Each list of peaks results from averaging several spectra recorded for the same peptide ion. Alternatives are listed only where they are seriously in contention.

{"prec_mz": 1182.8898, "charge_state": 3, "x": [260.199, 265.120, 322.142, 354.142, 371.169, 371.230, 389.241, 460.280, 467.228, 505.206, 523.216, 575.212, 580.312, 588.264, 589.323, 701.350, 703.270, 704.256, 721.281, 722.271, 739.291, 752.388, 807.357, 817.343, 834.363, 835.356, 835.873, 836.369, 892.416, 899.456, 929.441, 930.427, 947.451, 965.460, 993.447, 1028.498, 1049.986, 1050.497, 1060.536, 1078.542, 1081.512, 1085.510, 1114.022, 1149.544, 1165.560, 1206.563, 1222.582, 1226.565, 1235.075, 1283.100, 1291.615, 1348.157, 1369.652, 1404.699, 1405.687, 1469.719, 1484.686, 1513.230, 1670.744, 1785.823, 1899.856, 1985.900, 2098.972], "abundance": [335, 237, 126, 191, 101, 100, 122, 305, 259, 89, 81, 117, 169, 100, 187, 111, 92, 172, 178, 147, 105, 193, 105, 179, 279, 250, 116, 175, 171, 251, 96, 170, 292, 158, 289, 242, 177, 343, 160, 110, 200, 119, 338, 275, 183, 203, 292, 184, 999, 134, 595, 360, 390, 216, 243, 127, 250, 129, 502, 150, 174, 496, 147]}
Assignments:
| m/z | ion |
|---|---|
| 260.199 | y(2) |
| 265.120 | b(2) |
| 322.142 | b(3) |
| 371.230 | y(3)-H2O |
| 389.241 | y(3) |
| 460.280 | y(4) |
| 505.206 | b(5)-H2O |
| 523.216 | b(5) |
| 589.323 | y(5) |
| 721.281 | b(7)-H2O |
| 722.271 | b(7)-NH3 |
| 739.291 | b(7) |
| 752.388 | y(6) |
| 807.357 | y(13)^2 |
| 834.363 | b(8)-H2O |
| 835.356 | b(8)-NH3 |
| 835.873 | y(14)^2 |
| 836.369 | y(14)^2 M+1 |
| 892.416 | y(15)^2 |
| 899.456 | y(7) |
| 947.451 | b(9)-H2O |
| 965.460 | b(9) |
| 993.447 | y(17)^2 |
| 1028.498 | y(8) |
| 1049.986 | y(18)^2 |
| 1050.497 | y(18)^2 M+1 |
| 1060.536 | b(10)-H2O |
| 1078.542 | b(10) |
| 1085.510 | y(19)^2 |
| 1114.022 | y(20)^2 |
| 1149.544 | y(21)^2 |
| 1165.560 | y(9) |
| 1206.563 | y(22)^2 |
| 1222.582 | y(10) |
| 1226.565 | y(23)-NH3^2 |
| 1235.075 | y(23)^2 |
| 1283.100 | y(24)-NH3^2 |
| 1291.615 | y(24)^2 |
| 1348.157 | y(25)^2 |
| 1369.652 | y(11) |
| 1404.699 | y(26)^2 |
| 1484.686 | y(12) |
| 1670.744 | y(14) |
| 1985.900 | y(17) |
| 2098.972 | y(18) |
Sequence: TYGSNSELLLGNAGAISDLGEDFGHEFYEAELK, probability 99%
PTMs: none
Chemical formula: C157H232N38O56
Calculated mass: 3545.6474 Da
Explained intensity: 80%
Backbone bonds with an ion: 27 of 32
Residues the ladder does not order: T1-Y2, S4-N5, S6-E7, S17-D18, L32-K33

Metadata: Sample: Escherichia coli. The fragments were produced by HCD.